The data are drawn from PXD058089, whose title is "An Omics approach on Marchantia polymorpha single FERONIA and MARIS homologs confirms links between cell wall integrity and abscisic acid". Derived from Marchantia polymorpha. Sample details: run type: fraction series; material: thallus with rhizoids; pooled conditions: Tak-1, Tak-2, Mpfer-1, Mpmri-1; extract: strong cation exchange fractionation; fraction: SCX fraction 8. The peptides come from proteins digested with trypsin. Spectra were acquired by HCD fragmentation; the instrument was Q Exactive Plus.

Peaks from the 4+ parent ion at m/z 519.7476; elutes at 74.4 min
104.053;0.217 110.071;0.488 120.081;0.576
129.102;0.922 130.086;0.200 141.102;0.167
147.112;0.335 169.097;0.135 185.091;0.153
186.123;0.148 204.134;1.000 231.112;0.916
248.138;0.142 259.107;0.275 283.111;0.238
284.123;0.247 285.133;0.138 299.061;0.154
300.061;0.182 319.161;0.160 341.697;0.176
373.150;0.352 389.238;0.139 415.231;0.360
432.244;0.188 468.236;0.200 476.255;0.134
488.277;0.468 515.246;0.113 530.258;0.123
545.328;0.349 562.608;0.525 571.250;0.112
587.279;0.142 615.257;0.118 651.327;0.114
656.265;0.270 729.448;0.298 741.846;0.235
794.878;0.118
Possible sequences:
  QFDPADTKNDDFHLLDGK, probability 99%
Mods: none
Mass error: +0.8 ppm
Bonds covered: 13 of 17
Assigned peaks:
| m/z | ion |
|---|---|
| 110.071 | imm H |
| 120.081 | imm F |
| 129.102 | y1-H2O |
| 130.086 | y1-NH3 |
| 141.102 | PA-CO internal |
| 147.112 | y1 |
| 169.097 | PA internal |
| 186.123 | y2-H2O |
| 204.134 | y2 |
| 248.138 | a2 |
| 259.107 | b2-NH3 |
| 284.123 | DPA internal |
| 285.133 | FH internal |
| 319.161 | y3 |
| 341.697 | y6(2+) |
| 373.150 | b3-H2O |
| 415.231 | y7(2+) |
| 432.244 | y4 |
| 468.236 | y12(3+) |
| 515.246 | prec-H2O(4+) |
| 530.258 | y9(2+) |
| 545.328 | y5 |
| 562.608 | y15(3+) |
| 587.279 | y10(2+) |
| 615.257 | b11-H2O(2+) |
| 651.327 | y11(2+) |
| 656.265 | b6-H2O |
| 794.878 | y14(2+) |